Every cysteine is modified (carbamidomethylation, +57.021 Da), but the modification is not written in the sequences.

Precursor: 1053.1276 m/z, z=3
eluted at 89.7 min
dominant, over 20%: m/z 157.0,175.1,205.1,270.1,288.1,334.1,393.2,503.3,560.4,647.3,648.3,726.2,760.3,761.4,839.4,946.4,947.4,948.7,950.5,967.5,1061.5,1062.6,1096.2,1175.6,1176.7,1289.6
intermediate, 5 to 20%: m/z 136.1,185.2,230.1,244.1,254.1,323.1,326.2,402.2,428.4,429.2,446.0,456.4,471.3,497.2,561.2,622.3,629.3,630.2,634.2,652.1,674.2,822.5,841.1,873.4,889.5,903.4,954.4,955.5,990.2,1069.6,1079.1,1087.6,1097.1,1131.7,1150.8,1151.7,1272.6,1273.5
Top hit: M(+15.99)GEYNDLQPSSSSNNNNNNDGELSGTNLR (confident)
Monoisotopic mass: 3156.3286 Da; Precursor mass error: +10.2 ppm; Cleavages seen: 19 of 28; Protein's organism: Saccharomyces cerevisiae; Precursor neutral mass: 3156.361 Da
Ions assigned: 136.1 -> imm. Y, 175.1 -> y1, 205.1 -> b2, 288.1 -> y2, 334.1 -> b3, 402.2 -> y3, 497.2 -> b4, 503.3 -> y4, 560.4 -> y5, 561.2 -> y5 isotope, 629.3 -> y6-H2O, 647.3 -> y6, 648.3 -> y6 isotope, 726.2 -> b6, 760.3 -> y7, 761.4 -> y7 isotope, 839.4 -> b7, 873.4 -> y16++, 889.5 -> y8, 946.4 -> y9, 947.4 -> y9 isotope, 967.5 -> b8, 1061.5 -> y10, 1062.6 -> y10 isotope, 1096.2 -> y21++, 1175.6 -> y11, 1272.6 -> y12-NH3, 1289.6 -> y12

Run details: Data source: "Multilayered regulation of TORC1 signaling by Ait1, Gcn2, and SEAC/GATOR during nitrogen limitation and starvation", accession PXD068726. Sample source (organism): Saccharomyces cerevisiae. Proteolytic enzyme: trypsin. Instrument for these spectra: Orbitrap Fusion Lumos. Fragment tolerance: 0.5 m/z.